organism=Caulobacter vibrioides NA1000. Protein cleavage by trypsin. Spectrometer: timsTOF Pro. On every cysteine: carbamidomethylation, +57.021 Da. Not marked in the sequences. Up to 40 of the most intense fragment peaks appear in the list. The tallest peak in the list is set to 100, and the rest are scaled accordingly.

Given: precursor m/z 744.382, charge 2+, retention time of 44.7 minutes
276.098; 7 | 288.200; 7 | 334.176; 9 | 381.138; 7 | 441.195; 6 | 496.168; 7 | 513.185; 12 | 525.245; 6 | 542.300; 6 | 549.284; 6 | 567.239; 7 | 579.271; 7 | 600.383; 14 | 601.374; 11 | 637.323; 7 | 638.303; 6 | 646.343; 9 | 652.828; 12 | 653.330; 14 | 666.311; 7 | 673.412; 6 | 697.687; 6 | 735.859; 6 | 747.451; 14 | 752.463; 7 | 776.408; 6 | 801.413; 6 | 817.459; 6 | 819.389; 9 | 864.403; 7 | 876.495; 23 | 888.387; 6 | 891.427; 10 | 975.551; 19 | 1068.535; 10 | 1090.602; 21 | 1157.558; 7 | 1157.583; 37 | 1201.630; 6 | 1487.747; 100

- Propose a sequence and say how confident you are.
  GPDQDVEFLQALR
Posterior probability: 0.90
Runners-up: nothing close

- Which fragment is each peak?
  1487.747 (precursor); 876.495 (y7); 1090.602 (y9); 975.551 (y8); 747.451 (y6); 600.383 (y5); 513.185 (b5); 496.168 (b5-NH3); 381.138 (b4-NH3); 288.200 (y2); 735.859 (precursor-NH3(2+)); 1201.630 (y10-NH3); 888.387 (b8)

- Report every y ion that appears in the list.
  y2, y5, y6, y7, y8 and y9.

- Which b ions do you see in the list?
  b5 and b8.